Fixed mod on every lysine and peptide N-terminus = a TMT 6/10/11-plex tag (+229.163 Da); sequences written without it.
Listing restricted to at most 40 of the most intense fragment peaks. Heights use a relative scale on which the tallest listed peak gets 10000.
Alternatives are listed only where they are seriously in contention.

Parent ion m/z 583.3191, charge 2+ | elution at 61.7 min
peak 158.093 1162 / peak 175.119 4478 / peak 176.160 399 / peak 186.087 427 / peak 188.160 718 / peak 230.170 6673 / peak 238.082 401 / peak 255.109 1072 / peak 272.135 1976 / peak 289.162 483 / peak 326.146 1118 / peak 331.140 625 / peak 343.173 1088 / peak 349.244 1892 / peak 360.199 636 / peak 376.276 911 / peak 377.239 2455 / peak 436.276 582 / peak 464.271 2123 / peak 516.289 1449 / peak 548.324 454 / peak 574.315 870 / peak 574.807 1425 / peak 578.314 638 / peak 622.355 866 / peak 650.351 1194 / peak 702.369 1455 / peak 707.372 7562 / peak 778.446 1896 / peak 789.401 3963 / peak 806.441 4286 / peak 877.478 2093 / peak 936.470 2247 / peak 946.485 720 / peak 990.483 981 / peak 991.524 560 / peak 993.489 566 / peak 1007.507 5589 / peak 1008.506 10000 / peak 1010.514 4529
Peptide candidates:
  FSWGVANR | 99%
Cleavages seen: 7 of 7; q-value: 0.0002; Source protein: Glutamine synthetase 1, mitochondrial (Gs1, P20477); Residues: 348-355; Protein's organism: Drosophila melanogaster; Neutral mass: 1164.624 Da; Order taken from the database: none
Annotation:
* 175.119 = y1
* 289.162 = y2
* 360.199 = y3
* 516.289 = y5
* 702.369 = y6
* 789.401 = y7
* 377.239 = b1
* 464.271 = b2
* 650.351 = b3
* 707.372 = b4
* 806.441 = b5
* 877.478 = b6
* 991.524 = b7
* 158.093 = y1-NH3
* 272.135 = y2-NH3
* 343.173 = y3-NH3
* 349.244 = a1
* 436.276 = a2
* 622.355 = a3
* 778.446 = a5
* 574.315 = precursor-H2O²⁺
* 574.807 = precursor-NH3²⁺
* 186.087 = AN internal
* 331.140 = SWG internal
* 230.170 = whole tag

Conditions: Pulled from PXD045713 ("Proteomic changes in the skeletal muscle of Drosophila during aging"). Sample organism: Drosophila melanogaster. Conditions of this sample: run type: fraction series; strain: w1118; material: thorax (skeletal muscle), male; mixed conditions: age 1 week and 8 weeks; fraction: 12. The protease used was trypsin. Fragmentation was carried out by HCD, with Orbitrap Fusion as the instrument.